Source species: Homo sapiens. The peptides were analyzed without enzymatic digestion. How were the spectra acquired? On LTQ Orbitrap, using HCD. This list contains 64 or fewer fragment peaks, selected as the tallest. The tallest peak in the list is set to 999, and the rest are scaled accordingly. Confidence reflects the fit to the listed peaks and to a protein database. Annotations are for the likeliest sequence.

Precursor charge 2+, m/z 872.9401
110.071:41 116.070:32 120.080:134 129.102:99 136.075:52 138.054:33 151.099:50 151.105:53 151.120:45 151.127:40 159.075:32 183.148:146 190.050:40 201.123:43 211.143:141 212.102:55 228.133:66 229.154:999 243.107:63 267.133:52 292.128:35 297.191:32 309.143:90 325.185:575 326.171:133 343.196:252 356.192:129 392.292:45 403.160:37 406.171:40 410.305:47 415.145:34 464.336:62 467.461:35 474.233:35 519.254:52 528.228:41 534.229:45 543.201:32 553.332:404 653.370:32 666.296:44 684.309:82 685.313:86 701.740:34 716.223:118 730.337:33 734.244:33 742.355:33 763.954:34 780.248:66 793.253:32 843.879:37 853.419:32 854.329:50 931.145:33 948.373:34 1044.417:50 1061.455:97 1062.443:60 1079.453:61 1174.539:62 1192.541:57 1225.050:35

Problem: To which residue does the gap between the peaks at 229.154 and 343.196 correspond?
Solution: Subtraction gives 114.042, which matches the residue mass of asparagine (N) (114.043).

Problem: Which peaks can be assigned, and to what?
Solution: 136.08: imm. Y, 211.14: y(2)-H2O, 212.10: internal NP, 228.13: b(2), 229.15: y(2), 243.11: internal NQ, 292.13: internal QY, 325.19: y(3)-H2O, 326.17: y(3)-NH3, 343.20: y(3), 356.19: b(3), 406.17: internal NQY, 519.25: b(4), 534.23: internal NQYQ, 553.33: y(5), 1061.46: b(9)-H2O, 1079.45: b(9), 1174.54: b(10)-H2O, 1192.54: b(10)

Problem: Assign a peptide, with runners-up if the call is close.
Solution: INQYQSDETLPINPL (prob. 99%)

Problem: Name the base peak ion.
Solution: The peak at m/z 229.154 is assigned to y(2), which represents the last 2 residues (PL), charge 1+.

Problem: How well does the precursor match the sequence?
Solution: The mass error is -1.3 ppm, as the calculated m/z is 872.9412.

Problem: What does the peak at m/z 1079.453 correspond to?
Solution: At m/z 1079.453 the ion is b(9), which denotes the first 9 residues (INQYQSDET), charge 1+.

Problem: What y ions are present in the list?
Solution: y2, y3 and y5.